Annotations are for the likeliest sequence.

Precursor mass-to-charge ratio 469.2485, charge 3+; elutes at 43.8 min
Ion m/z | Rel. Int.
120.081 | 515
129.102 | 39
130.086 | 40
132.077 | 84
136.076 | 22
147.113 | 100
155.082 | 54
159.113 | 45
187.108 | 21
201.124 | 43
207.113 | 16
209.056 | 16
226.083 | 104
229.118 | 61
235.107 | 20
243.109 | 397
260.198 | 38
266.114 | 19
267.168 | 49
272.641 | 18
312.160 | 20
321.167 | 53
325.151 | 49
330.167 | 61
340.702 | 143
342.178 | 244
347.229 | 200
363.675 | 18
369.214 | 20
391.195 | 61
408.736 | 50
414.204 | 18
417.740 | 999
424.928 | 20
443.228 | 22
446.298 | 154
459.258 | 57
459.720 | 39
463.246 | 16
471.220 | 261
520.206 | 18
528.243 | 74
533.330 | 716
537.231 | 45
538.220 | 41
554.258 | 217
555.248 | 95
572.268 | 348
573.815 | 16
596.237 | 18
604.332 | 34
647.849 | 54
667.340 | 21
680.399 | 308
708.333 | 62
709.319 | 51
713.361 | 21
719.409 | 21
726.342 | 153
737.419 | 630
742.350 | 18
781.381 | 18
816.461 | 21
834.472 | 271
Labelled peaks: 147.113 = y1 +K; 260.198 = y2 +I; 347.229 = y3 +S; 446.298 = y4 +V; 533.330 = y5 +S; 267.168 = y5++; 680.399 = y6 +F; 340.702 = y6++; 737.419 = y7 +G; 369.214 = y7++; 834.472 = y8 +P; 417.740 = y8++; 243.109 = b2 +NQ; 342.178 = b3 +V; 471.220 = b4 +E; 572.268 = b5 +T; 726.342 = b7 +PG; 129.102 = y1-H2O; 130.086 = y1-NH3; 719.409 = y7-H2O; 816.461 = y8-H2O; 408.736 = y8-H2O++; 459.258 = y9-H2O++; 226.083 = b2-NH3; 325.151 = b3-NH3; 554.258 = b5-H2O; 708.333 = b7-H2O; 709.319 = b7-NH3; 443.228 = a4; 463.246 = precursor-H2O+++; 155.082 = int(PG); 159.113 = int(SV-CO); 187.108 = int(SV); 201.124 = int(SI); 207.113 = int(FS-CO); 229.118 = int(VE); 235.107 = int(FS); 330.167 = int(VET); 391.195 = int(GFSV); 120.081 = immonium F
Proposed peptides:
1. NQVETPGFSVSIK (secure)
Formula: C62H100N16O21; Calculated monoisotopic mass: 1404.7249 Da; Bonds covered: 11 of 12; Protein: tRNA-dihydrouridine(20a/20b) synthase [NAD(P)+]-like (DUS4L, O95620); Residues: 146-158; Neutral mass: 1404.724 Da

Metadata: The sample was sourced from Homo sapiens. Digestion enzyme: trypsin. Peptide fragmentation: HCD.